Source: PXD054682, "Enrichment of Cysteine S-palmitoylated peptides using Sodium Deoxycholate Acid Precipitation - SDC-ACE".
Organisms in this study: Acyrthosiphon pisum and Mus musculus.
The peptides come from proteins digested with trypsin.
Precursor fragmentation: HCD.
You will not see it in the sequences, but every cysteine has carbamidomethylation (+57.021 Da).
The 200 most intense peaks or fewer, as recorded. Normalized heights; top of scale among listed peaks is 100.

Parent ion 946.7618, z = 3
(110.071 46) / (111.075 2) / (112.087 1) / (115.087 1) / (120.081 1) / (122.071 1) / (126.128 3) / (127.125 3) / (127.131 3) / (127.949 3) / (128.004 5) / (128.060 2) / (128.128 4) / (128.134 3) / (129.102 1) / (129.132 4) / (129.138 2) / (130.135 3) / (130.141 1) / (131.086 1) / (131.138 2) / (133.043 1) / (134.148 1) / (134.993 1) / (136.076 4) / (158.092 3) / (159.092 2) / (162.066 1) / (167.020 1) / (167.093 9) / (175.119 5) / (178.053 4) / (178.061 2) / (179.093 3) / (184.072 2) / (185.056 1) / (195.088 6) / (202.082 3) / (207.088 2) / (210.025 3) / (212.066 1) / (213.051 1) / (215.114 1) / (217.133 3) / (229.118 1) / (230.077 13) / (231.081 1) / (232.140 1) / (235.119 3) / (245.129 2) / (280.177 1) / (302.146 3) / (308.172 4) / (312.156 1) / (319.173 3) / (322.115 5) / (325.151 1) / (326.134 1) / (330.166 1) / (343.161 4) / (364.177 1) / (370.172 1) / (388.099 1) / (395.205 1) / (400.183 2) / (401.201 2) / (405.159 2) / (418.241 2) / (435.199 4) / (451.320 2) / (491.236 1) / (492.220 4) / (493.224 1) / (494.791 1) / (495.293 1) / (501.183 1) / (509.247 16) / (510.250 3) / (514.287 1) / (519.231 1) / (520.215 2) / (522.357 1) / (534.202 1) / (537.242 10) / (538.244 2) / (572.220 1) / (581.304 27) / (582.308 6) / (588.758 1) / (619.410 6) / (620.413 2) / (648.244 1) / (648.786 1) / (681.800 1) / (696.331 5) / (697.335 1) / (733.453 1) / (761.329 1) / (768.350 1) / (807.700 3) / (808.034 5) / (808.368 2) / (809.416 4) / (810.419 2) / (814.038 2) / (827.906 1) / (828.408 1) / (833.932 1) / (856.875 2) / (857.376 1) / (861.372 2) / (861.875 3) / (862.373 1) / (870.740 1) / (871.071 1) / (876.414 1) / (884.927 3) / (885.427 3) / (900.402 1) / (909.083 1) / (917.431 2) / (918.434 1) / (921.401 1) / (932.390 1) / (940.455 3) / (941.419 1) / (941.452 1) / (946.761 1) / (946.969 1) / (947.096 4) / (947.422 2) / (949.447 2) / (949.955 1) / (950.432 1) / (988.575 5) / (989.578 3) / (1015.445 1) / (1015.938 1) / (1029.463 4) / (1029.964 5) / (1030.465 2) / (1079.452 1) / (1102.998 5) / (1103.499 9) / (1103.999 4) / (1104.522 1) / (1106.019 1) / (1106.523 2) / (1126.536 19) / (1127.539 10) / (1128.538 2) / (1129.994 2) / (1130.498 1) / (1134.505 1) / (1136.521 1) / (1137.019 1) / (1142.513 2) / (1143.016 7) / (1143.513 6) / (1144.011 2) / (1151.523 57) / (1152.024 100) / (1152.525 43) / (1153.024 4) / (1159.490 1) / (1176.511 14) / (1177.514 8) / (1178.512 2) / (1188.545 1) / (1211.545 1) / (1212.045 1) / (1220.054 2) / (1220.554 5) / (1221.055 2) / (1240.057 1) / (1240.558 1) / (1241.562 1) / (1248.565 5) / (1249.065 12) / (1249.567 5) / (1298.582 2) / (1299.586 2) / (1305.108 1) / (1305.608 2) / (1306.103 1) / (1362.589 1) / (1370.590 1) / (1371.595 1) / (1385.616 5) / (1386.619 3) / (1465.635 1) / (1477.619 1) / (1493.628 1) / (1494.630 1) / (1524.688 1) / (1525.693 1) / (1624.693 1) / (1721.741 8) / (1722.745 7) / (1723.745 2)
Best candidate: NDLGHPFCENLRSGDWMIDYVSGR (prob. 99%)
Error: -0.5 ppm | Intensity explained: 71% | Cleavages seen: 20 of 23 | Source protein: Glycogen debranching enzyme (Agl, F8VPN4) | Organism: Mus musculus | Precursor neutral mass: 2837.264 Da | Residues the ladder does not order: N1-D2, L11-R12, G14-D15
Interpreted peaks:
m/z 110.071: imm. H
m/z 111.075: imm. H iso1
m/z 112.087: imm. R-NH3
m/z 120.081: imm. F
m/z 133.043: imm. C(cam)
m/z 136.076: imm. Y
m/z 158.092: y1-NH3
m/z 159.092: imm. W
m/z 167.093: int(GH-CO)
m/z 175.119: y1
m/z 195.088: int(GH)
m/z 202.082: a2
m/z 212.066: b2-H2O
m/z 213.051: b2-NH3
m/z 215.114: y2-NH3
m/z 217.133: int(PF-CO)
m/z 229.118: int(DL)
m/z 230.077: b2
m/z 231.081: b2 iso1
m/z 232.140: y2
m/z 235.119: int(HP)
m/z 245.129: int(PF)
m/z 302.146: y3-NH3
m/z 308.172: int(LGH)
m/z 319.173: y3
m/z 325.151: b3-H2O
m/z 326.134: b3-NH3
m/z 343.161: b3
m/z 400.183: b4
m/z 405.159: int(PFC)
m/z 418.241: y4
m/z 509.247: a5
m/z 510.250: a5 iso1
m/z 519.231: b5-H2O
m/z 520.215: b5-NH3
m/z 534.202: int(PFCE)
m/z 537.242: b5
m/z 538.244: b5 iso1
m/z 581.304: y5
m/z 582.308: y5 iso1
m/z 648.244: int(PFCEN)
m/z 696.331: y6
m/z 697.335: y6 iso1
m/z 761.329: int(PFCENL)
m/z 809.416: y7
m/z 810.419: y7 iso1
m/z 827.906: y14++
m/z 828.408: y14++ iso1
m/z 856.875: b15++
m/z 857.376: b15++ iso1
m/z 876.414: y15-NH3++
m/z 884.927: y15++
m/z 885.427: y15++ iso1
m/z 940.455: y8
m/z 941.452: y8 iso1
m/z 946.761: prec+++
m/z 949.447: y16++
m/z 949.955: y16++ iso1
m/z 1015.445: b17++
m/z 1029.463: y17++
m/z 1029.964: y17++ iso1
m/z 1030.465: y17++ iso2
m/z 1102.998: y18++
m/z 1103.499: y18++ iso1
m/z 1103.999: y18++ iso2
m/z 1126.536: y9
m/z 1127.539: y9 iso1
m/z 1128.538: y9 iso2
m/z 1142.513: y19-H2O++
m/z 1143.016: y19-NH3++
m/z 1143.513: y19-NH3++ iso1
m/z 1144.011: y19-NH3++ iso2
m/z 1151.523: y19++
m/z 1152.024: y19++ iso1
m/z 1152.525: y19++ iso2
m/z 1153.024: y19++ iso3
m/z 1211.545: y20-NH3++
m/z 1212.045: y20-NH3++ iso1
m/z 1220.054: y20++
m/z 1240.057: y21-NH3++
m/z 1240.558: y21-NH3++ iso1
m/z 1248.565: y21++
m/z 1249.065: y21++ iso1
m/z 1249.567: y21++ iso2
m/z 1298.582: y11
m/z 1299.586: y11 iso1
m/z 1305.108: y22++
m/z 1305.608: y22++ iso1
m/z 1306.103: y22++ iso2
m/z 1385.616: y12
m/z 1386.619: y12 iso1
m/z 1524.688: y13-NH3
m/z 1525.693: y13-NH3 iso1